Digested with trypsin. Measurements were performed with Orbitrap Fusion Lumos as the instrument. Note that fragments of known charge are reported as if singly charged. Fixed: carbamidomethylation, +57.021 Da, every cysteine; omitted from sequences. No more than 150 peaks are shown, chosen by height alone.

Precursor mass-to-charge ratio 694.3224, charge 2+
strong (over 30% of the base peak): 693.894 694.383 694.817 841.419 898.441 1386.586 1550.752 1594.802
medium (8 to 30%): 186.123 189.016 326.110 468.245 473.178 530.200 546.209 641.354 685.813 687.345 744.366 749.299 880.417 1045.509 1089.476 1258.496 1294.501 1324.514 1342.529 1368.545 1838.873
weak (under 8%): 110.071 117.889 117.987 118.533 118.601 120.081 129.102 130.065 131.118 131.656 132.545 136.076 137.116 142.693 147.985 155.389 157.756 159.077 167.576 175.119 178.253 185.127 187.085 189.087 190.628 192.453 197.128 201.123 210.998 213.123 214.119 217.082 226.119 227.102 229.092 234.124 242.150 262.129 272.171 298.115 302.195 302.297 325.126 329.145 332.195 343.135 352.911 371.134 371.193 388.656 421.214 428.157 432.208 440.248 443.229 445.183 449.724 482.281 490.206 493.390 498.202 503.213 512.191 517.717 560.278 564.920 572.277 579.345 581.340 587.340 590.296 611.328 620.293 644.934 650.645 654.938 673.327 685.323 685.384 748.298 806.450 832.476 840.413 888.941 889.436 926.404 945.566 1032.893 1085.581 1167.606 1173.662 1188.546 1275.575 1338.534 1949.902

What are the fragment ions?
imm(F) (120.081), y1 (185.127), b4 (229.092), b5-18 (325.126), b5-17 (326.110), y2 (332.195), b5 (343.135), y8^2 (421.214), y9^2 (449.724), b6-17 (473.178), b6 (490.206), b7-17 (530.200), y5-18 (572.277), y5 (590.296), precursor-18^2 (685.323), precursor-17^2 (685.813), y6 (687.345), y7 (744.366), y8 (841.419), y9 (898.441), y10 (1045.509)

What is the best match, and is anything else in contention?
GGGGNFGPGPGSNFR(+10) - 0.99

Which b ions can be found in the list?
b4, b5 and b6.

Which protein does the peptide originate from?
Heterogeneous nuclear ribonucleoproteins A2/B1 (HNRNPA2B1, P22626), residues 214 to 228.

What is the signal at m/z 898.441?
You are looking at y9 at m/z 898.441, which corresponds to the last 9 residues (GPGPGSNFR), charge 1+.